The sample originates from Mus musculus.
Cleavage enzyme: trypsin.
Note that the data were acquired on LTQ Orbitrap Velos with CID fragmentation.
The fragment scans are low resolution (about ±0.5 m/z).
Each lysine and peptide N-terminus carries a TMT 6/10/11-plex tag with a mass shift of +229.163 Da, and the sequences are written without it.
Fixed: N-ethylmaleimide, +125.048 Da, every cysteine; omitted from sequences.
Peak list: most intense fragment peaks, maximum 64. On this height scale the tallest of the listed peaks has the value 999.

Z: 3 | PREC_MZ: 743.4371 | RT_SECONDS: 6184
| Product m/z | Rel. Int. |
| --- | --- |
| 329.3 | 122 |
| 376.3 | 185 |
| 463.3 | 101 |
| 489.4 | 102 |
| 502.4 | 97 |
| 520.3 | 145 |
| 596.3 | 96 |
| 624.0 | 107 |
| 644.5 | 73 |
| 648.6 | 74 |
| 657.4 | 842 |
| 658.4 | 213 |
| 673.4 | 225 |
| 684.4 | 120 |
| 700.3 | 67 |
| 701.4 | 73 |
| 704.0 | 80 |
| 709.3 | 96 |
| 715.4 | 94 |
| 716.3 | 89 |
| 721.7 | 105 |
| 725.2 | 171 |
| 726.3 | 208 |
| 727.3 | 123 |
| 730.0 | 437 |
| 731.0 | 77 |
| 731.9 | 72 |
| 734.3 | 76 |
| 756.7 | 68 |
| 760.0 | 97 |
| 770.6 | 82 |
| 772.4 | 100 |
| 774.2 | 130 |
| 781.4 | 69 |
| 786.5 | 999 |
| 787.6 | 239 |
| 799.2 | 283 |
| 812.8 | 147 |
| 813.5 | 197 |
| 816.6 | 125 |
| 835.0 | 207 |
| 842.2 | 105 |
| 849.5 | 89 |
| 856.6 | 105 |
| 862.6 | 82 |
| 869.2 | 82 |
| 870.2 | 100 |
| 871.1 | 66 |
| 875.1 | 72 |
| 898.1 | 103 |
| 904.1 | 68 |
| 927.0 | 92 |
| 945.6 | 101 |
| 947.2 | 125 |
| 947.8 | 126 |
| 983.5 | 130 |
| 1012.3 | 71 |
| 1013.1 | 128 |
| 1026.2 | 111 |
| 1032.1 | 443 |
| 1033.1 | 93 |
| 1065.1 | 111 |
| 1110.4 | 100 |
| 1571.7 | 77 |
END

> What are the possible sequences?
RFGLEGCEVLIPALK (0.99)

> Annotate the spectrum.
329.3 [y4++] | 376.3 [y1+] | 489.4 [y2+] | 624.0 [b8++] | 657.4 [y4+] | 658.4 [y4+ M+1] | 673.4 [b9++] | 730.0 [b10++] | 770.6 [y5+] | 786.5 [b11++] | 835.0 [b12++] | 927.0 [b14++] | 1571.7 [b11+]

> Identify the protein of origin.
2-oxoglutarate dehydrogenase complex component E1 (Ogdh, Q60597), residues 277 to 291.

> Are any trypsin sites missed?
Missed cleavages: 1; C-terminal to R1.